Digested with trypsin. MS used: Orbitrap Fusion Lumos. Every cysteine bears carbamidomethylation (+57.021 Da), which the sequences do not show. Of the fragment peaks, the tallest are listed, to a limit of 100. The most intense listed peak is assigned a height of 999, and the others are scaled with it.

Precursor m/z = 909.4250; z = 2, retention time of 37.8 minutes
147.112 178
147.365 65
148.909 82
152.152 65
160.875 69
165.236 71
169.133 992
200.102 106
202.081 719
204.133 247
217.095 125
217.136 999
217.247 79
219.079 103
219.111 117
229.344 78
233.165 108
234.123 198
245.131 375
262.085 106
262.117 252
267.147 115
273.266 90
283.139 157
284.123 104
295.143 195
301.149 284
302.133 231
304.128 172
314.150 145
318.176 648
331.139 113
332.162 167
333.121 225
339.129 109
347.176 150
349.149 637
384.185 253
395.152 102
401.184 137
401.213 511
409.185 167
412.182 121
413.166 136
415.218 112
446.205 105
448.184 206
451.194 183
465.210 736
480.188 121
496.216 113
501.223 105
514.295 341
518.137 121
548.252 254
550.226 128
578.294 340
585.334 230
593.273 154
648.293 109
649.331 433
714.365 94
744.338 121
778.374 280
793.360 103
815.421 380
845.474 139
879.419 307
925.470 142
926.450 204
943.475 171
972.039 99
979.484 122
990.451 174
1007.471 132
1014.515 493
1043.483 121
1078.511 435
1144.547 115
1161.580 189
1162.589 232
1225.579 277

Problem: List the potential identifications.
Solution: LMSNFFAQTEALM(+15.99)NGK - 99%

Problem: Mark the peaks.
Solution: 147.112 y1 | 204.133 y2 | 318.176 y3 | 465.210 y4 | 578.294 y5 | 649.331 y6 | 778.374 y7 | 879.419 y8 | 1007.471 y9 | 1078.511 y10 | 1225.579 y11 | 245.131 b2 | 332.162 b3 | 446.205 b4 | 593.273 b5 | 301.149 y3-NH3 | 401.213 y4-CH4SO | 448.184 y4-NH3 | 514.295 y5-CH4SO | 585.334 y6-CH4SO | 815.421 y8-CH4SO | 943.475 y9-CH4SO | 990.451 y9-NH3 | 1014.515 y10-CH4SO | 1161.580 y11-CH4SO | 314.150 b3-H2O | 793.360 b7-H2O | 217.136 a2 | 284.123 TEA-H2O internal | 302.133 TEA internal | 331.139 SNF-H2O internal | 333.121 MSN internal | 349.149 SNF internal | 409.185 NFF internal | 415.218 TEAL internal | 480.188 MSNF internal | 496.216 SNFF internal | 1162.589 y11-CH4SO isotope

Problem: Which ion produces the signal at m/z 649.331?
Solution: At m/z 649.331: y6, corresponding to the last 6 residues (ALMNGK), charge 1+.

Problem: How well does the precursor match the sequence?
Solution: Computed m/z 909.4317, giving -7.3 ppm error.

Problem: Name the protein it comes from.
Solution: Glucose-6-phosphate isomerase (pgi, A5FLZ7), residues 420 to 435.